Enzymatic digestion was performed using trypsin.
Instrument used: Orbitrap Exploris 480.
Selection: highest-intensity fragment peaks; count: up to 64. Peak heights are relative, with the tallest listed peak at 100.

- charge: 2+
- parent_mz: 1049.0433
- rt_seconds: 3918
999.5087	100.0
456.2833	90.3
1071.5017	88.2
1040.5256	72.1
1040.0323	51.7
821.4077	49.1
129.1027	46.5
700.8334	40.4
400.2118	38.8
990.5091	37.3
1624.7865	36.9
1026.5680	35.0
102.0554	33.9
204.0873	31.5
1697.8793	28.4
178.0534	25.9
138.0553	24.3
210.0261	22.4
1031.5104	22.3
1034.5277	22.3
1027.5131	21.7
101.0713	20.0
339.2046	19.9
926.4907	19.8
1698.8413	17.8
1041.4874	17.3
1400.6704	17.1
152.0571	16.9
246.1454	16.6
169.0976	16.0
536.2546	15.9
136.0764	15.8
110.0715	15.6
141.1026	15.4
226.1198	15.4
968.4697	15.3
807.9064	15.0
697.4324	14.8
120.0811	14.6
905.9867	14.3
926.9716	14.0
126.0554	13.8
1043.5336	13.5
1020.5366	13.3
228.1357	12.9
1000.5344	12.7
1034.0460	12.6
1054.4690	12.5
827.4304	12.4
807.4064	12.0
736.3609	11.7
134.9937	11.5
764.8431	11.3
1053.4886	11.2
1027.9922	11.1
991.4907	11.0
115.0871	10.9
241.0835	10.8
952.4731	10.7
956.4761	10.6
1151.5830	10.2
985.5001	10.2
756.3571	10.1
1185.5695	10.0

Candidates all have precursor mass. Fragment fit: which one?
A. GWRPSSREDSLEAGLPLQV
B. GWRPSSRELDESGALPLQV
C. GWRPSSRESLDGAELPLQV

A, peptide GWRPSSREDSLEAGLPLQV. b and y ions that find a matching peak: 15 for A, 12 for B and 9 for C.

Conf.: 99%
Ions assigned: {"y2": 246.1454, "y4": 456.2833, "y7": 697.4324, "y16": 1697.8793, "y18(2+)": 1020.5366, "b3": 400.2118, "b7": 827.4304, "b8": 956.4761, "b9": 1071.5017, "b9(2+)": 536.2546, "b12": 1400.6704, "b12(2+)": 700.8334, "b13(2+)": 736.3609, "b15(2+)": 821.4077, "b18(2+)": 990.5091, "y2-H2O": 228.1357, "b9-H2O": 1053.4886, "b9-NH3": 1054.4690, "b14-NH3(2+)": 756.3571, "b15-NH3": 1624.7865, "p-H2O(2+)": 1040.0323, "p-NH3(2+)": 1040.5256, "int(PLQ)": 339.2046, "Imm-Q": 101.0713, "Imm-E": 102.0554}